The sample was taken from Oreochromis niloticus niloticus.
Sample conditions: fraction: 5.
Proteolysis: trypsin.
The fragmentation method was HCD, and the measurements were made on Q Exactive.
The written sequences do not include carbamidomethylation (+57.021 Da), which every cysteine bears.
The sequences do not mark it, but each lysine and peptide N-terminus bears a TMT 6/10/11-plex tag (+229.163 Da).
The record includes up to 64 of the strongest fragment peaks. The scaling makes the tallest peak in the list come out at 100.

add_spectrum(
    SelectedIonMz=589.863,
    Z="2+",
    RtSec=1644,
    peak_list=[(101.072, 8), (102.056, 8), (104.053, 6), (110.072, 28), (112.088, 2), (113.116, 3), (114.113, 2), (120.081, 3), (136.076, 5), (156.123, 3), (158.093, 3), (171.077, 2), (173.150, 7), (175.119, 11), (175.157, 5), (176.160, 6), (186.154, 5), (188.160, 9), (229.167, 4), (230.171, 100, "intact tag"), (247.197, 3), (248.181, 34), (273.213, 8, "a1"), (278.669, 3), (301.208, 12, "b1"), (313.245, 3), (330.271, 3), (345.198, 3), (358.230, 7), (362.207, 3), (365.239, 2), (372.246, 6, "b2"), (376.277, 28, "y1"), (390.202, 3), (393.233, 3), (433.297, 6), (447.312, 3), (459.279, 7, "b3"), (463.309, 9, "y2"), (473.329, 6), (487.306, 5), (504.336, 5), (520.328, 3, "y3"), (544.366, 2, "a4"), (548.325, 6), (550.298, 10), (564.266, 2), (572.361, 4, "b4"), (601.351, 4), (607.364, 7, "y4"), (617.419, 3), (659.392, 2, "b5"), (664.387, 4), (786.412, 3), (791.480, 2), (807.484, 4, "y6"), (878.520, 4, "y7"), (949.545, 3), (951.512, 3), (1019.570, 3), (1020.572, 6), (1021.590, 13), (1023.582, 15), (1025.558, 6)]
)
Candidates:
#1 AASISGSK (0.99)
Modified residues: only the fixed ones | Molecular formula: C45[13C]8H93N11[15N]2O16 | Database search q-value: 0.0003 | From protein: Transcription initiation factor TFIID subunit (TAF1, A0A669E2T9) | Protein positions: 494-501 | Taxon: Oreochromis niloticus | Measured neutral mass: 1177.711 Da